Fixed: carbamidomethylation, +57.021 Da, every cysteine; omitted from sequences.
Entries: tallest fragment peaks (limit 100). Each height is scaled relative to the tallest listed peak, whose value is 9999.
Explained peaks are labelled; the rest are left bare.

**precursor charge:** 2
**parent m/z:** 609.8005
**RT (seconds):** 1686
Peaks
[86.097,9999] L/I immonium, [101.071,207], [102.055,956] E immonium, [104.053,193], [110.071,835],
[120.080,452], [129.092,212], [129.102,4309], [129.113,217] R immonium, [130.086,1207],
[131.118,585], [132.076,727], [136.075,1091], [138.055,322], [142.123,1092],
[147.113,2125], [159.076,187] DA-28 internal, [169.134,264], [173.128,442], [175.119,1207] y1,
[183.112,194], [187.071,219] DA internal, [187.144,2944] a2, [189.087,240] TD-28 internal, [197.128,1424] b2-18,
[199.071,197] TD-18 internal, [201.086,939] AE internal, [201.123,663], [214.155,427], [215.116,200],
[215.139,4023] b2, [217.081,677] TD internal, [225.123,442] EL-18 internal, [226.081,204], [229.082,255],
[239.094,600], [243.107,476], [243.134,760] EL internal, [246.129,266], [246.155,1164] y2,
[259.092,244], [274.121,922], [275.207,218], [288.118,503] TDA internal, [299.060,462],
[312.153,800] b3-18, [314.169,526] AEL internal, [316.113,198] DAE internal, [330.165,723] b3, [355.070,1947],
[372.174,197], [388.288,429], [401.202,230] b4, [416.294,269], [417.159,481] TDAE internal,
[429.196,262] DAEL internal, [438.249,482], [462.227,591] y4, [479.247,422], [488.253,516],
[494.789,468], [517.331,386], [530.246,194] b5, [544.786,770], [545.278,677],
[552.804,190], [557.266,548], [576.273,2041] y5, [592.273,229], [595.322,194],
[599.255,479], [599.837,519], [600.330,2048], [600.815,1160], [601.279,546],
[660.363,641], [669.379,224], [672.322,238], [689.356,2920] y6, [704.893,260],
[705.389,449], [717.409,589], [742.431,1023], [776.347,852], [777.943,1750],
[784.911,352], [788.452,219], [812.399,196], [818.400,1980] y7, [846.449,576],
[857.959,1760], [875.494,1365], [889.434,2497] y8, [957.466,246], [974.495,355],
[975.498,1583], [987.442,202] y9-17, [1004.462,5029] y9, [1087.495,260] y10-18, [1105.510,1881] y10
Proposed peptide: ITDAELNSEAR - 99%
Modified residues: none
Elemental formula: C49H83N15O21
Calculated monoisotopic mass: 1217.5888 Da
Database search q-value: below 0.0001
Residues whose order the peaks leave open: S8-E9

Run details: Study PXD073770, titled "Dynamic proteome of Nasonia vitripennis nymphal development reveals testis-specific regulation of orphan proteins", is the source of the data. The sample under study is from Nasonia vitripennis. Proteolytic enzyme: trypsin. Spectra from Q Exactive HF.